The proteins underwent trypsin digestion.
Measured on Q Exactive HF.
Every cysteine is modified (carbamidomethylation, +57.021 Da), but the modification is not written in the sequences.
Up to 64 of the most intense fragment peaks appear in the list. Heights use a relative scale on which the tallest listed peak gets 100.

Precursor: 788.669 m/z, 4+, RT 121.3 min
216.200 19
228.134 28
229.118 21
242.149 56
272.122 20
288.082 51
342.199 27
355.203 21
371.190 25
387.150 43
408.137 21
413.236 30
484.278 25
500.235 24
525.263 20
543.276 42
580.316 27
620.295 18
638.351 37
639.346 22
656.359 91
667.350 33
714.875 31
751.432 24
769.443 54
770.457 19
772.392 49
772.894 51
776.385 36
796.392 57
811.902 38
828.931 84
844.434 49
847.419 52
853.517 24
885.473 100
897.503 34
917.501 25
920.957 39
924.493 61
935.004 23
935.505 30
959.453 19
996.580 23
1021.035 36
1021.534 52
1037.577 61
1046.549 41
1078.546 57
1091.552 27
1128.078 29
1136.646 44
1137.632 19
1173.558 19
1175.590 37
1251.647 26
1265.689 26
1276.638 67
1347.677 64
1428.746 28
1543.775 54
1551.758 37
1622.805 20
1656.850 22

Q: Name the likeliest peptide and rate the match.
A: TALQELLQVDGDVLIDYEVLKESGPAHAK 99%

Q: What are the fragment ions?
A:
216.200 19 ?
228.134 28 QV internal
229.118 21 ID internal
242.149 56 LQ internal
272.122 20 VDG internal
288.082 51 DGD internal
342.199 27 LID internal
355.203 21 y(3)+
371.190 25 LQE internal
387.150 43 VDGD internal
408.137 21 DYE internal
413.236 30 ?
484.278 25 LQEL internal
500.235 24 ?
525.263 20 b(5)-H2O+
543.276 42 b(5)+
580.316 27 y(6)+
620.295 18 ?
638.351 37 b(6)-H2O+
639.346 22 ?
656.359 91 b(6)+
667.350 33 y(7)+
714.875 31 y(13)++
751.432 24 b(7)-H2O+
769.443 54 b(7)+
770.457 19 ?
772.392 49 y(14)++
772.894 51 y(14)++ M+1
776.385 36 ?
796.392 57 y(8)+
811.902 38 ?
828.931 84 y(15)++
844.434 49 ?
847.419 52 ?
853.517 24 ?
885.473 100 y(16)++
897.503 34 b(8)+
917.501 25 ?
920.957 39 ?
924.493 61 y(9)+
935.004 23 y(17)++
935.505 30 y(17)++ M+1
959.453 19 ?
996.580 23 b(9)+
1021.035 36 y(19)++
1021.534 52 y(19)++ M+1
1037.577 61 y(10)+
1046.549 41 ?
1078.546 57 y(20)++
1091.552 27 ?
1128.078 29 y(21)++
1136.646 44 y(11)+
1137.632 19 ?
1173.558 19 ?
1175.590 37 ?
1251.647 26 ?
1265.689 26 y(12)+
1276.638 67 ?
1347.677 64 ?
1428.746 28 y(13)+
1543.775 54 y(14)+
1551.758 37 ?
1622.805 20 ?
1656.850 22 y(15)+
Looks chimeric with: AILDLFAAGFATEEETAAEIKR (3+, m/z 789.41): b(4)+ 413.236, y(8)+ 917.501, y(9)+ 1046.549, y(10)+ 1175.590, y(11)+ 1276.638, y(12)+ 1347.677, y(14)+ 1551.758, y(15)+ 1622.805